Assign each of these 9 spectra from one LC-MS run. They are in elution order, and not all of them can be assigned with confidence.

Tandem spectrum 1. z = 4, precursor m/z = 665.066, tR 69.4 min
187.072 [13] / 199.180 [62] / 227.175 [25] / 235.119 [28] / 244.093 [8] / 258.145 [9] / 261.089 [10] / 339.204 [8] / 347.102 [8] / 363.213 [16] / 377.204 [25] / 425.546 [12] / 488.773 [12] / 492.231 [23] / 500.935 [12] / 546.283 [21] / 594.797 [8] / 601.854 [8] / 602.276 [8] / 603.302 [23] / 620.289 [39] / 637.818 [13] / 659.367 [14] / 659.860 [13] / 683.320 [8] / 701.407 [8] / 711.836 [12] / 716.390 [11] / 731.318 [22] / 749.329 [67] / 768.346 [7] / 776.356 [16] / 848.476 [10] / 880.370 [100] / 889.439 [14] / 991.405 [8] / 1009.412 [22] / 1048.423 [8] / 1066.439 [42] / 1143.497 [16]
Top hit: LLPHKPQLFQDNC[+57.0215]GEMEQDTEK
ID confidence: near certain
Alternative assignments: none in contention
Molecular formula: C113H177N31O39S2 | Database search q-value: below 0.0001 | Protein: Endonuclease domain-containing 1 protein (Endod1, Q8C522)
Peak assignments:
187.072 [13] = int(GE) / 199.180 [62] = a2 / 227.175 [25] = b2 / 235.119 [28] = int(PH) / 244.093 [8] = int(QD) / 258.145 [9] = y2-18 / 261.089 [10] = int(EM) / 339.204 [8] = int(PQL) / 347.102 [8] = int(C[+57.0215]GE) / 363.213 [16] = int(PHK) / 377.204 [25] = y3 / 425.546 [12] = ? / 488.773 [12] = ? / 492.231 [23] = y4 / 500.935 [12] = ? / 546.283 [21] = ? / 594.797 [8] = ? / 601.854 [8] = b10^2+ / 602.276 [8] = y5-18 / 603.302 [23] = ? / 620.289 [39] = y5 / 637.818 [13] = ? / 659.367 [14] = b11^2+ / 659.860 [13] = ? / 683.320 [8] = ? / 701.407 [8] = int(PHKPQL) / 711.836 [12] = ? / 716.390 [11] = b12^2+ / 731.318 [22] = y6-18 / 749.329 [67] = y6 / 768.346 [7] = ? / 776.356 [16] = ? / 848.476 [10] = ? / 880.370 [100] = y7 / 889.439 [14] = b15^2+ / 991.405 [8] = y8-18 / 1009.412 [22] = y8 / 1048.423 [8] = y9-18 / 1066.439 [42] = y9 / 1143.497 [16] = ?

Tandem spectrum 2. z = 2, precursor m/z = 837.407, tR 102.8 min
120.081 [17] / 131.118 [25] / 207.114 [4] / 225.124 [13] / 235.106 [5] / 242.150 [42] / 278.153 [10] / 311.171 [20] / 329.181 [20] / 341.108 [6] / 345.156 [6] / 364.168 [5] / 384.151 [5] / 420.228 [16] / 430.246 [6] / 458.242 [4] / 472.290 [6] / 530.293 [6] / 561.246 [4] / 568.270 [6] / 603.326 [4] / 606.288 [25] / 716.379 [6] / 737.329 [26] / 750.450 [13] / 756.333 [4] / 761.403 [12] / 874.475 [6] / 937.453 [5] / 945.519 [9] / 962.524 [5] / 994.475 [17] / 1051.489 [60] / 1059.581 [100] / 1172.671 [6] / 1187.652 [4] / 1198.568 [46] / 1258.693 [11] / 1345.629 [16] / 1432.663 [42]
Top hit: LQSFFGGTVMGEAAMK
ID confidence: near certain
Alternative assignments: none in contention
Molecular formula: C74H116N18O22S2 | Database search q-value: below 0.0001 | Protein: Integrin alpha-3 (Itga3, Q62470)
Peak assignments:
120.081 [17] = imm(F) / 131.118 [25] = ? / 207.114 [4] = int(SF-28) / 225.124 [13] = b2-17 / 235.106 [5] = int(SF) / 242.150 [42] = b2 / 278.153 [10] = y2 / 311.171 [20] = b3-18 / 329.181 [20] = b3 / 341.108 [6] = ? / 345.156 [6] = ? / 364.168 [5] = ? / 384.151 [5] = ? / 420.228 [16] = y4 / 430.246 [6] = ? / 458.242 [4] = b4-18 / 472.290 [6] = ? / 530.293 [6] = ? / 561.246 [4] = ? / 568.270 [6] = ? / 603.326 [4] = ? / 606.288 [25] = y6 / 716.379 [6] = ? / 737.329 [26] = y7 / 750.450 [13] = ? / 756.333 [4] = ? / 761.403 [12] = ? / 874.475 [6] = ? / 937.453 [5] = y9 / 945.519 [9] = ? / 962.524 [5] = ? / 994.475 [17] = y10 / 1051.489 [60] = y11 / 1059.581 [100] = ? / 1172.671 [6] = ? / 1187.652 [4] = ? / 1198.568 [46] = y12 / 1258.693 [11] = ? / 1345.629 [16] = y13 / 1432.663 [42] = y14

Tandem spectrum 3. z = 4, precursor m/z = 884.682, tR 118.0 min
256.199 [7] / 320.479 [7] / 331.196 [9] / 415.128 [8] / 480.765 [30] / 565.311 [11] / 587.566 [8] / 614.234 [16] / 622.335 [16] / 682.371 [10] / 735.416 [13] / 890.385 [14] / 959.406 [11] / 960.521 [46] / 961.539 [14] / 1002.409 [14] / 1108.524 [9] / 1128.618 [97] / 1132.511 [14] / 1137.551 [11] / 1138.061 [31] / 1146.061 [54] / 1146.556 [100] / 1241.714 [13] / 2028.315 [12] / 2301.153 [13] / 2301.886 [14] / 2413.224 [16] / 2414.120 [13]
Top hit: GVNWC[+57.0215]ETTALLPNGGC[+57.0215]QYLC[+57.0215]LPAPQIGPHSPK
ID confidence: very likely
Alternative assignments: none in contention
Molecular formula: C155H239N43O46S3 | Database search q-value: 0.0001 | Protein: Low-density lipoprotein receptor (Ldlr, P35951)
Peak assignments:
256.199 [7] = ? / 320.479 [7] = ? / 331.196 [9] = y3 / 415.128 [8] = ? / 480.765 [30] = y9^2+ / 565.311 [11] = y5 / 587.566 [8] = ? / 614.234 [16] = int(PNGGC[+57.0215]Q) / 622.335 [16] = y6 / 682.371 [10] = ? / 735.416 [13] = y7 / 890.385 [14] = ? / 959.406 [11] = ? / 960.521 [46] = y9 / 961.539 [14] = ? / 1002.409 [14] = b9-17 / 1108.524 [9] = ? / 1128.618 [97] = y11 / 1132.511 [14] = b10 / 1137.551 [11] = y21-17^2+ / 1138.061 [31] = ? / 1146.061 [54] = y21^2+ / 1146.556 [100] = y21^2+ isotope / 1241.714 [13] = y12 / 2028.315 [12] = ? / 2301.153 [13] = ? / 2301.886 [14] = ? / 2413.224 [16] = ? / 2414.120 [13] = ?

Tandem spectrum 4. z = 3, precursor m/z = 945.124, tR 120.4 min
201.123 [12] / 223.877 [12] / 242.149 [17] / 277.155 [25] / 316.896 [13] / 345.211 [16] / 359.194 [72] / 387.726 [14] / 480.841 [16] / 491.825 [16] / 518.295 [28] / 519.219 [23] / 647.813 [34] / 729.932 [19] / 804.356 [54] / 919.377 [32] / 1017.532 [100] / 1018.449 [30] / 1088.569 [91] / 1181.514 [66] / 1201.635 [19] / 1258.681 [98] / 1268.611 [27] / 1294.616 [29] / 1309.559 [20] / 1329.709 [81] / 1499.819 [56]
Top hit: VRDGPQWTDGVTVLQYVDGDLC[+57.0215]PDK
ID confidence: very likely
Alternative assignments: none in contention
Molecular formula: C123H189N33O42S | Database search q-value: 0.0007 | Protein: Cation-independent mannose-6-phosphate receptor (Igf2r, Q07113)
Peak assignments:
201.123 [12] = ? / 223.877 [12] = ? / 242.149 [17] = ? / 277.155 [25] = ? / 316.896 [13] = ? / 345.211 [16] = ? / 359.194 [72] = y3 / 387.726 [14] = ? / 480.841 [16] = ? / 491.825 [16] = ? / 518.295 [28] = ? / 519.219 [23] = y4 / 647.813 [34] = b12-18^2+ / 729.932 [19] = ? / 804.356 [54] = y7 / 919.377 [32] = y8 / 1017.532 [100] = ? / 1018.449 [30] = y9 / 1088.569 [91] = ? / 1181.514 [66] = y10 / 1201.635 [19] = ? / 1258.681 [98] = ? / 1268.611 [27] = ? / 1294.616 [29] = b12-18 / 1309.559 [20] = y11 / 1329.709 [81] = ? / 1499.819 [56] = ?
Probable co-eluting peptide: LYIGLAGLATDVQTVAQR (2+), giving 277.155 = b2; 1017.532 = y9; 1088.569 = y10; 1258.681 = y12; 1329.709 = y13; 1499.819 = y15

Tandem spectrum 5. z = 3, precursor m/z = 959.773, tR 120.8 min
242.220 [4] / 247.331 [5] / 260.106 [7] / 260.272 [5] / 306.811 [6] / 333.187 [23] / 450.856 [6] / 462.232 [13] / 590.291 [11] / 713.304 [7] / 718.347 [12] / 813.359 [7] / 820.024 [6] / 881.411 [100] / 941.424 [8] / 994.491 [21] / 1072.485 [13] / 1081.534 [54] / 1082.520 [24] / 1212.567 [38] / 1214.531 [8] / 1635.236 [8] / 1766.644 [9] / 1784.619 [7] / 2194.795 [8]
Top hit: MQAQNSAVQGGMIDSFMSIYQQEGTR
ID confidence: very likely
Alternative assignments: none in contention
Molecular formula: C119H189N35O42S3 | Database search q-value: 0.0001 | Protein: Kidney mitochondrial carrier protein 1 (Slc25a30, Q9CR58)
Peak assignments:
242.220 [4] = ? / 247.331 [5] = ? / 260.106 [7] = b2 / 260.272 [5] = ? / 306.811 [6] = ? / 333.187 [23] = y3 / 450.856 [6] = ? / 462.232 [13] = y4 / 590.291 [11] = y5 / 713.304 [7] = b7-18 / 718.347 [12] = y6 / 813.359 [7] = b8-17 / 820.024 [6] = ? / 881.411 [100] = y7 / 941.424 [8] = b9-17 / 994.491 [21] = y8 / 1072.485 [13] = b11 / 1081.534 [54] = y9 / 1082.520 [24] = ? / 1212.567 [38] = y10 / 1214.531 [8] = ? / 1635.236 [8] = ? / 1766.644 [9] = ? / 1784.619 [7] = ? / 2194.795 [8] = ?

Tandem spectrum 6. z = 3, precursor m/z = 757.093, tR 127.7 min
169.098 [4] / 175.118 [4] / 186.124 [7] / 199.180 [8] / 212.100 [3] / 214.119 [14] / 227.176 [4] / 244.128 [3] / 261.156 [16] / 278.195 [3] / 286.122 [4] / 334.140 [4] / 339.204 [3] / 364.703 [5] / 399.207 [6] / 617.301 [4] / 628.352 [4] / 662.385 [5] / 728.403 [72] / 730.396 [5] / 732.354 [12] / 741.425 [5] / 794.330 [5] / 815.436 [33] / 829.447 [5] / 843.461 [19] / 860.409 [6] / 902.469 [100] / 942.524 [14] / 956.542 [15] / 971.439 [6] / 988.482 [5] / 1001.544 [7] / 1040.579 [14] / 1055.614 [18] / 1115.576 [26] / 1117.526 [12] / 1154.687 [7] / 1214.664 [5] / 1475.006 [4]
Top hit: ILGPLADYLVVNVSSPNTAGLR
ID confidence: very likely
Alternative assignments: none in contention
Molecular formula: C102H169N27O31 | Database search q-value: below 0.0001 | Protein: Dihydroorotate dehydrogenase (quinone), mitochondrial (Dhodh, O35435)
Peak assignments:
169.098 [4] = ? / 175.118 [4] = y1 / 186.124 [7] = int(VN-28) / 199.180 [8] = a2 / 212.100 [3] = ? / 214.119 [14] = int(VN) / 227.176 [4] = b2 / 244.128 [3] = ? / 261.156 [16] = ? / 278.195 [3] = ? / 286.122 [4] = ? / 334.140 [4] = ? / 339.204 [3] = int(GPLA) / 364.703 [5] = y7^2+ / 399.207 [6] = ? / 617.301 [4] = ? / 628.352 [4] = ? / 662.385 [5] = b7-18 / 728.403 [72] = y7 / 730.396 [5] = ? / 732.354 [12] = ? / 741.425 [5] = ? / 794.330 [5] = ? / 815.436 [33] = y8 / 829.447 [5] = ? / 843.461 [19] = b8 / 860.409 [6] = ? / 902.469 [100] = y9 / 942.524 [14] = ? / 956.542 [15] = b9 / 971.439 [6] = ? / 988.482 [5] = ? / 1001.544 [7] = y10 / 1040.579 [14] = ? / 1055.614 [18] = b10 / 1115.576 [26] = y11 / 1117.526 [12] = ? / 1154.687 [7] = b11 / 1214.664 [5] = y12 / 1475.006 [4] = ?
Probable co-eluting peptide: KTPMGIILDALEQQEDNINK (3+), giving 261.156 = y2; 628.352 = b6; 732.354 = y6; 860.409 = y7; 1040.579 = b10

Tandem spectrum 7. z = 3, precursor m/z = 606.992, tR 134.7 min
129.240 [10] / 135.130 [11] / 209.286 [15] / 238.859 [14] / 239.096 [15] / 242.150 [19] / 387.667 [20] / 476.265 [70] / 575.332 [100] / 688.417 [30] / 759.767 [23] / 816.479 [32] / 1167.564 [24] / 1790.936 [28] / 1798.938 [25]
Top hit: QNDGQFTVIQLVGMLR
ID confidence: very likely
Alternative assignments: none in contention
Molecular formula: C79H131N23O24S | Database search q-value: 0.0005
Peak assignments:
129.240 [10] = ? / 135.130 [11] = ? / 209.286 [15] = ? / 238.859 [14] = ? / 239.096 [15] = ? / 242.150 [19] = int(IQ) / 387.667 [20] = ? / 476.265 [70] = y4 / 575.332 [100] = y5 / 688.417 [30] = y6 / 759.767 [23] = ? / 816.479 [32] = y7 / 1167.564 [24] = ? / 1790.936 [28] = ? / 1798.938 [25] = ?

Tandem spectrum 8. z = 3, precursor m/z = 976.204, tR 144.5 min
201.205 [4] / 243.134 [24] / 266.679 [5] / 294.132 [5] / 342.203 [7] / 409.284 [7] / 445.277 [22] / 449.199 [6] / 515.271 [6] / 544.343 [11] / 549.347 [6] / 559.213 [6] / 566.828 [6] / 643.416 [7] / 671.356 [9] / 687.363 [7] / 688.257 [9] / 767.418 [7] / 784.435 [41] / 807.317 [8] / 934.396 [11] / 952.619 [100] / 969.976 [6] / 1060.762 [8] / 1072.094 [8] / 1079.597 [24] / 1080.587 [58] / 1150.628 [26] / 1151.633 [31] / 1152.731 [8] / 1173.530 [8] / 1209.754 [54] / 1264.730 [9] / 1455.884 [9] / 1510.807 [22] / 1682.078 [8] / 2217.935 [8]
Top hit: VMAQALGIPATEC[+57.0215]EFVGSLPVIVVGQLK
ID confidence: very likely
Alternative assignments: none in contention
Molecular formula: C132H220N32O38S2 | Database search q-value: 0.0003 | Protein: Lysophospholipid acyltransferase LPCAT4 (Lpcat4, Q6NVG1)
Peak assignments:
201.205 [4] = ? / 243.134 [24] = ? / 266.679 [5] = ? / 294.132 [5] = ? / 342.203 [7] = ? / 409.284 [7] = ? / 445.277 [22] = y4 / 449.199 [6] = ? / 515.271 [6] = ? / 544.343 [11] = y5 / 549.347 [6] = ? / 559.213 [6] = int(PATEC[+57.0215]) / 566.828 [6] = ? / 643.416 [7] = y6 / 671.356 [9] = b7 / 687.363 [7] = ? / 688.257 [9] = int(PATEC[+57.0215]E) / 767.418 [7] = b8-17 / 784.435 [41] = b8 / 807.317 [8] = ? / 934.396 [11] = ? / 952.619 [100] = y9 / 969.976 [6] = ? / 1060.762 [8] = ? / 1072.094 [8] = y20^2+ / 1079.597 [24] = ? / 1080.587 [58] = ? / 1150.628 [26] = ? / 1151.633 [31] = ? / 1152.731 [8] = y11 / 1173.530 [8] = ? / 1209.754 [54] = y12 / 1264.730 [9] = ? / 1455.884 [9] = y14 / 1510.807 [22] = ? / 1682.078 [8] = ? / 2217.935 [8] = ?

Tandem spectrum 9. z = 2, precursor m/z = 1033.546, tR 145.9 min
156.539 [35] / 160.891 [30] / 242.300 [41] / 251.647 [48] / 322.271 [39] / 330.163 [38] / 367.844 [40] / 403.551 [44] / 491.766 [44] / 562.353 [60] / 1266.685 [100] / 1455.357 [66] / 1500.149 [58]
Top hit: ITDIEEVSQFLTEGIIMK
ID confidence: toss-up
Alternative assignments: none in contention
Peak assignments:
156.539 [35] = ? / 160.891 [30] = ? / 242.300 [41] = ? / 251.647 [48] = ? / 322.271 [39] = ? / 330.163 [38] = b3 / 367.844 [40] = ? / 403.551 [44] = ? / 491.766 [44] = ? / 562.353 [60] = ? / 1266.685 [100] = y11 / 1455.357 [66] = ? / 1500.149 [58] = ?

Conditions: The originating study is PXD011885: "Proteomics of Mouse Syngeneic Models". The sample analysed here came from Mus musculus. Recorded for this sample: strain: 4T1; tumor type: breast cancer; extract: membrane-enriched fraction. Protease used: trypsin. The instrument was Q Exactive, and the fragmentation method was HCD.